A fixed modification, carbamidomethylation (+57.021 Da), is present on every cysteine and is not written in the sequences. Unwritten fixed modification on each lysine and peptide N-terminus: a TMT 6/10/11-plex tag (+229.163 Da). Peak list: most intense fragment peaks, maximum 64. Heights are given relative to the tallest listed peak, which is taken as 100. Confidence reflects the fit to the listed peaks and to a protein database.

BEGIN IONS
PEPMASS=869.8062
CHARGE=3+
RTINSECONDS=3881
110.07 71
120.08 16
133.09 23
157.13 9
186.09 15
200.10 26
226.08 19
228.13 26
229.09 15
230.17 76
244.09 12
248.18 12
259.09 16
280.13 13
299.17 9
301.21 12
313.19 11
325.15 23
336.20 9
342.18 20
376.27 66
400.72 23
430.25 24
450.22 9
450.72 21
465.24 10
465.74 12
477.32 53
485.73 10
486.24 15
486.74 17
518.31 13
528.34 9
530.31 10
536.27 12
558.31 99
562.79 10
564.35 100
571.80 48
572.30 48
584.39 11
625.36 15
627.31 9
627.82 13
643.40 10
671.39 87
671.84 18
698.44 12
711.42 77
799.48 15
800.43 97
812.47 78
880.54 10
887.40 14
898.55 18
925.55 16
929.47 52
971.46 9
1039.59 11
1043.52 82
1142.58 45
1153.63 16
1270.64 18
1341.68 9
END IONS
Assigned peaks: 376.27 is y1 | 477.32 is y2 | 564.35 is y3 | 711.42 is y4 | 812.47 is y5 | 925.55 is y6 | 1039.59 is y7 | 1153.63 is y8 | 301.21 is b1 | 430.25 is b2 | 558.31 is b3 | 671.39 is b4 | 800.43 is b5 | 929.47 is b6 | 1043.52 is b7 | 1142.58 is b8 | 1270.64 is b9 | 1341.68 is b10 | 530.31 is a3 | 643.40 is a4 | 200.10 is internal QA | 226.08 is internal EN-H2O | 228.13 is internal VQ | 229.09 is internal NN | 244.09 is internal EN | 259.09 is internal EE | 299.17 is internal VQA | 313.19 is internal QAL | 342.18 is internal NVQ | 120.08 is imm F | 230.17 is cleaved tag
Candidate peptides:
- AEQLEENVQALNNLTFSTK: 99%
Mods: only the fixed ones
Precursor mass error: +0.4 ppm
Order taken from the database: none

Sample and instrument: The sample was digested using trypsin.